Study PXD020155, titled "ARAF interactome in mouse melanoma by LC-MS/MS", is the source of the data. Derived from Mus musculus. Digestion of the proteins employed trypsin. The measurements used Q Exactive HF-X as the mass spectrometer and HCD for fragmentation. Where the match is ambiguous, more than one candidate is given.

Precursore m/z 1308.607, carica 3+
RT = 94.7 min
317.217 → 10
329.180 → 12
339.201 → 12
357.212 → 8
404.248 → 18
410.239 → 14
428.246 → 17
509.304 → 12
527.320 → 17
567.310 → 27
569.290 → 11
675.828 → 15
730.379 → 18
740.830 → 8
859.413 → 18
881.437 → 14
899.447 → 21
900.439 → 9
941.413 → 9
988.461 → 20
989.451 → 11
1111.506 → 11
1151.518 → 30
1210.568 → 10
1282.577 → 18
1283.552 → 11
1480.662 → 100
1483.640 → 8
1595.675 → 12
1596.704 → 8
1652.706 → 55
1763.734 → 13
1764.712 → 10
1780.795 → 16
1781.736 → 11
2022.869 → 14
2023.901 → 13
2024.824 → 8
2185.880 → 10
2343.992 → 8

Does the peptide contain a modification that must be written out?
Modifications to report: none.

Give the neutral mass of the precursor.
3922.799 Da, i.e. (m/z − 1.00728) × 3.

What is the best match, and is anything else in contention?
VASVAVEDQPDVSAVLSAYNQQGDPTMYEEYYSGLK [99%]

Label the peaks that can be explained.
* 1480.662 = y12+
* 1652.706 = y14+
* 1151.518 = y9+
* 567.310 = y5+
* 899.447 = b9+
* 988.461 = y8+
* 404.248 = y4+
* 730.379 = y6+
* 1282.577 = y10+
* 859.413 = y7+
* 428.246 = b5+
* 527.320 = b6+
* 1780.795 = y15+
* 2022.869 = y17+
* 410.239 = b5-H2O+
* 881.437 = b9-H2O+
* 1763.734 = y15-NH3+
* 1595.675 = y13+
* 329.180 = ASVA internal
* 509.304 = b6-H2O+
* 339.201 = b4-H2O+
* 569.290 = PDVSAV internal
* 1111.506 = b11+
* 317.217 = y3+
* 1210.568 = b12+
* 357.212 = b4+
* 740.830 = y12++
* 2343.992 = y20+

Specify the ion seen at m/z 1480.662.
m/z 1480.662 is assigned as y12+, that is, the last 12 residues (PTMYEEYYSGLK), charge 1+.

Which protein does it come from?
Transcription initiation factor TFIID subunit 5 (Taf5, Q8C092), residues 188 to 223.